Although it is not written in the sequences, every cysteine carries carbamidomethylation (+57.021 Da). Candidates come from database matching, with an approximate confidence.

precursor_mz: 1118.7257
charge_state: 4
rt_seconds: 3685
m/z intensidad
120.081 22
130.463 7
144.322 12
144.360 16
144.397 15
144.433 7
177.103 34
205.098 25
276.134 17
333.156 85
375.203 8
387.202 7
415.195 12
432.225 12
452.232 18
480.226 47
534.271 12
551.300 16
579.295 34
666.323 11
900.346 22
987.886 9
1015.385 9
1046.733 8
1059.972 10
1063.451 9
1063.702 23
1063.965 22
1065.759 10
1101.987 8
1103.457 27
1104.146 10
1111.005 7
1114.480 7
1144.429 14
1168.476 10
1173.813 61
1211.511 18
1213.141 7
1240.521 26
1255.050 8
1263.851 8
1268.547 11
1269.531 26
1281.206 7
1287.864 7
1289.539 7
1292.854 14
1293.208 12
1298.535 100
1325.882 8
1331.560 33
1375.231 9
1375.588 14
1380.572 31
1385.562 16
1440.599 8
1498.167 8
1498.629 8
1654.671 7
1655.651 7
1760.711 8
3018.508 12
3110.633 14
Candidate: GFQFVSSSLPDICYRCGESGHLAKDCDLQEDACYNCGR 90%
Modifications: only the fixed ones
Theoretical neutral mass: 4470.8821 Da
Precursor mass error: -1.9 ppm
Explained intensity: 63%
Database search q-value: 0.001
Measured neutral mass: 4470.874 Da
Residues whose order the peaks leave open: G1-F2, P10-L22, A23-D27, L28-Q29, A32-C33, Y34-R38
Peaks accounted for:
ion	m/z
F immonium	120.081
a2	177.103
b2	205.098
int(FQ)	276.134
b3	333.156
int(QFV)	375.203
a4	452.232
b4	480.226
a5	551.300
b5	579.295
b6	666.323
y7	900.346
y16(2+)	987.886
y8	1015.385
precursor-NH3(4+)	1114.480
y9	1144.429
y29(3+)	1173.813
y30(3+)	1211.511
y31(3+)	1240.521
b33(3+)	1268.547
y32(3+)	1269.531
y33(3+)	1298.535
y34(3+)	1331.560
y35(3+)	1380.572
y11	1385.562

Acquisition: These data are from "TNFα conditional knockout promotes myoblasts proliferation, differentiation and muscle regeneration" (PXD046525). Taxonomy: Mus musculus. Conditions of this sample: material: primary myoblasts; genotype: floxed control (Tnf flox); time: 2 days differentiation; extract: nuclear protein fraction. Enzymatic digestion was performed using trypsin. Instrument: Orbitrap Exploris 480 (fragmentation by HCD).